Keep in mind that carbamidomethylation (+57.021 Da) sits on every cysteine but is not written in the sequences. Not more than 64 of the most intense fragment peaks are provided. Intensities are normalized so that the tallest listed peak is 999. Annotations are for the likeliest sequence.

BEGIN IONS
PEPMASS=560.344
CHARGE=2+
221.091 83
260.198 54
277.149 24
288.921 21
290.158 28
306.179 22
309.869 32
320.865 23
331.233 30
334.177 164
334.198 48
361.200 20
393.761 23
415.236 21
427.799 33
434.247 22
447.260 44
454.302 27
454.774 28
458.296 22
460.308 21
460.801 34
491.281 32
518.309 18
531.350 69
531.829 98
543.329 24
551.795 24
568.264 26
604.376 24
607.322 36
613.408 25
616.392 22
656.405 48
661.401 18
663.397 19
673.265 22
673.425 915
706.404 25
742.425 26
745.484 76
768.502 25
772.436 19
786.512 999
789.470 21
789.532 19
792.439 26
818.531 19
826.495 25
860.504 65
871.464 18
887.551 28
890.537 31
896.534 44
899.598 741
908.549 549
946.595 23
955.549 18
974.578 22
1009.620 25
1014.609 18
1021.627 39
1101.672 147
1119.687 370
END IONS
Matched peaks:
* 260.198 = y_2 +LK
* 331.233 = y_3 +A
* 673.425 = y_5 +K[+86.0368]Q
* 786.512 = y_6 +L
* 393.761 = y_6++
* 899.598 = y_7 +L
* 531.829 = y_8++ +Y
* 221.091 = b_2 +GY
* 334.177 = b_3 +L
* 447.260 = b_4 +L
* 661.401 = b_5 +K[+86.0368]
* 860.504 = b_7 +QA
* 656.405 = y_5-NH3
* 772.436 = b_6-NH3
* 955.549 = b_8-H2O
* 306.179 = a_3
* 1119.687 = p
* 604.376 = int(YLLK[+86.0368])
Best hit: GYLLK[+86.0368]QALK
Conf.: 0.90
PTMs: hydroxyisobutyrylation on K5
Calculated mass: 1118.6699 Da
Matched intensity: 66%
Bond coverage: 7 of 8
Taxon: Mus musculus
Observed mass: 1118.673 Da
Residues whose order the peaks leave open: L8-K9

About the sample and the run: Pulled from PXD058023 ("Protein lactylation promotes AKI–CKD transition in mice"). Taxonomy: Mus musculus. Sample details: material: kidney. Protease: trypsin. Instrument for these spectra: timsTOF Pro. Fragment m/z values are singly charged equivalents where a charge could be assigned, and as recorded otherwise.